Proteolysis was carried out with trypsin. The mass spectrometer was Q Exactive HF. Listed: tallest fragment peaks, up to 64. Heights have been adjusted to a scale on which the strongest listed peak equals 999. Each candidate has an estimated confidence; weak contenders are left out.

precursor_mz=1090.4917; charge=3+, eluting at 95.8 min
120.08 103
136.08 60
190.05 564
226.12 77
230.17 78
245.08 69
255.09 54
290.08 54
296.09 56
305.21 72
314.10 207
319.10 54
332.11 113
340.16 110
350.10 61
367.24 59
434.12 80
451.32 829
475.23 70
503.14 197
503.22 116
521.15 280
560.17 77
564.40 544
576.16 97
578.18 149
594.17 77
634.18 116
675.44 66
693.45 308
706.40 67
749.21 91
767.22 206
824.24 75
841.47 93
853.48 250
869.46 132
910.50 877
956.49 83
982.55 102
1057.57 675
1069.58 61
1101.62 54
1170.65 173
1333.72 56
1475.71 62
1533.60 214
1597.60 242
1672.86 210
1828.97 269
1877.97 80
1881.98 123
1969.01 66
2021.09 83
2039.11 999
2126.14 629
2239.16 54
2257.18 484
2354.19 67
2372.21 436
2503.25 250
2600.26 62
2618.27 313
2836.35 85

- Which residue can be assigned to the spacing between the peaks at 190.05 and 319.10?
  The gap comes to 129.05. The residue that fits is glutamate (E), residue mass 129.04.

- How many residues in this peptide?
  It contains 24 residues.

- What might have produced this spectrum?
  #1 [Acetyl]-M[Oxidation]EDSMDMDMSPLRPQNYLFGC[Carbamidomethyl]ELK[TMTpro] [99%]

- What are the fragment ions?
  [(2039.11, "y14"), (910.50, "y5"), (451.32, "y1"), (1057.57, "y6"), (2126.14, "y15"), (190.05, "b1"), (564.40, "y2"), (2257.18, "y16"), (2372.21, "y17"), (2618.27, "y19"), (693.45, "y3"), (521.15, "b4"), (1828.97, "y12"), (853.48, "y4"), (2503.25, "y18"), (1597.60, "b13"), (1533.60, "b13-CH4SO"), (1672.86, "y11"), (314.10, "internal EDS-H2O"), (767.22, "b6"), (503.14, "b4-H2O"), (1170.65, "y7"), (503.22, "internal PQNY"), (634.18, "b5-H2O"), (332.11, "internal EDS"), (340.16, "internal PQN"), (120.08, "imm(F)"), (749.21, "b6-H2O"), (2836.35, "y21"), (2021.09, "y14-H2O"), (434.12, "b3"), (226.12, "internal PQ"), (305.21, "cleaved tag"), (245.08, "internal ED"), (2354.19, "y17-H2O"), (706.40, "internal PLRPQN"), (675.44, "y3-H2O"), (2600.26, "y19-H2O"), (136.08, "imm(Y)"), (367.24, "internal PLR"), (1333.72, "y8"), (2239.16, "y16-H2O"), (290.08, "internal C[Carbamidomethyl]E"), (319.10, "b2")]

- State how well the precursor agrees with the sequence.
  The theoretical m/z is 1090.4921, which gives an error of -0.3 ppm.

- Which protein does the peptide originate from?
  Nucleophosmin (Npm1, P13084), residues 1 to 24.

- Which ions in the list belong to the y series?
  y1, y2, y3, y4, y5, y6, y7, y8, y11, y12, y14, y15, y16, y17, y18, y19 and y21.

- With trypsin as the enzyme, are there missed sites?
  Zero.